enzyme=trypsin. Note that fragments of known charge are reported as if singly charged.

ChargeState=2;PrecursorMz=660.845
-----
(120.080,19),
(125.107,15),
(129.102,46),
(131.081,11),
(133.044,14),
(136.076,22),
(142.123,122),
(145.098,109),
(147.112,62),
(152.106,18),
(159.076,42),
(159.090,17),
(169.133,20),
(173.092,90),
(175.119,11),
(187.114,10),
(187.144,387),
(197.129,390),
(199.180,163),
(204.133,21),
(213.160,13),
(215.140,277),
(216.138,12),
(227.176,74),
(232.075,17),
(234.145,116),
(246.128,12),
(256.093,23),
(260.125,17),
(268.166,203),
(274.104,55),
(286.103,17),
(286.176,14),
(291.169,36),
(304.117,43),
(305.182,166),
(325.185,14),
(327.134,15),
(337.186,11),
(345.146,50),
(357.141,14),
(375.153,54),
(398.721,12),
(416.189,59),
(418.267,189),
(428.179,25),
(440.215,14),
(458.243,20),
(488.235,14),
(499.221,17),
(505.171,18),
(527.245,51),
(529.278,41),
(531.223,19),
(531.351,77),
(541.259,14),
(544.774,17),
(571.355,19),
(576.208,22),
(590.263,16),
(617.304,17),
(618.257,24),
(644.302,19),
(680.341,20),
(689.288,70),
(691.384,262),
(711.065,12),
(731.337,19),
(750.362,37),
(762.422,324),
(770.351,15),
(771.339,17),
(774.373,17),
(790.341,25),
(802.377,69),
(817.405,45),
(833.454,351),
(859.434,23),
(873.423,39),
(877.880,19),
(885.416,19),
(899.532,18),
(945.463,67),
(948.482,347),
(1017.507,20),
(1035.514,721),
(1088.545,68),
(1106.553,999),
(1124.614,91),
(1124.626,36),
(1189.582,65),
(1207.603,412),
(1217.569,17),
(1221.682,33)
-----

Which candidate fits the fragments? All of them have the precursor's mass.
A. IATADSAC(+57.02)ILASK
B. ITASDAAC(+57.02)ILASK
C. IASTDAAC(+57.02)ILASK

B, sequence ITASDAAC(+57.02)ILASK.

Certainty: 99%
Peak labels:
129.102,y1-H2O
131.081,int. AS-CO
133.044,imm C(cam)
145.098,int. TA-CO
147.112,y1
159.076,int. AS
173.092,int. TA
187.144,a2
197.129,b2-H2O
199.180,int. IL-CO
215.140,b2
227.176,int. IL
232.075,int. AC(+57.02)
234.145,y2
256.093,int. ASD-H2O
260.125,int. TAS
268.166,b3-H2O
274.104,int. ASD
286.176,b3
305.182,y3
337.186,y6-H2O++
375.153,int. TASD
418.267,y4
458.243,int. AC(+57.02)IL
488.235,b5
531.351,y5
541.259,b6-H2O
544.774,y11-H2O++
691.384,y6
762.422,y7
790.341,b8
833.454,y8
885.416,b9-H2O
948.482,y9
1017.507,y10-H2O
1035.514,y10
1088.545,y11-H2O
1106.553,y11
1189.582,y12-H2O
1207.603,y12